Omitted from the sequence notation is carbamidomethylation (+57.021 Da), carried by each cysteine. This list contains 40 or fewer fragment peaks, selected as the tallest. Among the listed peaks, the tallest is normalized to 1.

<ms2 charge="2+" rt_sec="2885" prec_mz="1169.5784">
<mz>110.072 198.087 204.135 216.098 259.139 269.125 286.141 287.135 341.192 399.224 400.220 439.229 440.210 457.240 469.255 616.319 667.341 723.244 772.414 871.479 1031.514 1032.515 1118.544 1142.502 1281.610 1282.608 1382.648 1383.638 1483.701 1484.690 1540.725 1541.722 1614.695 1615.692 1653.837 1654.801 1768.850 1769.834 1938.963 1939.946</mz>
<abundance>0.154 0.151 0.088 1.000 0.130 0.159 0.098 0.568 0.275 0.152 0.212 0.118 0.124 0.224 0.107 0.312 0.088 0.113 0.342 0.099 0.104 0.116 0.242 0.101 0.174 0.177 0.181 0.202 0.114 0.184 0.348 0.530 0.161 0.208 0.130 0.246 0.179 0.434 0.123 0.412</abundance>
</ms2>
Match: NTAIGIDLGTTYSCVGVFQHGK (confident)
PTMs: only the fixed ones | Calculated mass: 2337.1423 Da | Precursor mass error: -0.0 ppm | Share of listed intensity explained: 77% | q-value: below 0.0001 | Taxon: Bos taurus | Residues the ladder does not order: N1-T2, G16-V17, G21-K22
Fragment matches: [(110.072, "imm. H"), (198.087, "b2-H2O"), (204.135, "y2"), (216.098, "b2"), (259.139, "a3"), (269.125, "b3-H2O"), (286.141, "int GID"), (287.135, "b3"), (341.192, "y3"), (399.224, "int IGID"), (400.220, "b4"), (439.229, "b5-H2O"), (440.210, "b5-NH3"), (457.240, "b5"), (469.255, "y4"), (616.319, "y5"), (667.341, "b7-H2O"), (772.414, "y7"), (871.479, "y8"), (1031.514, "y9"), (1032.515, "y9 isotope"), (1118.544, "y10"), (1281.610, "y11"), (1282.608, "y11 isotope"), (1382.648, "y12"), (1483.701, "y13"), (1540.725, "y14"), (1541.722, "y14 isotope"), (1653.837, "y15"), (1768.850, "y16"), (1938.963, "y18")]

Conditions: The biological source of the sample is Bos taurus. Conditions of this sample: strain: Holstein; material: rumen epithelium. Protein digestion was performed with trypsin. Instrument and fragmentation method: Q Exactive HF, HCD.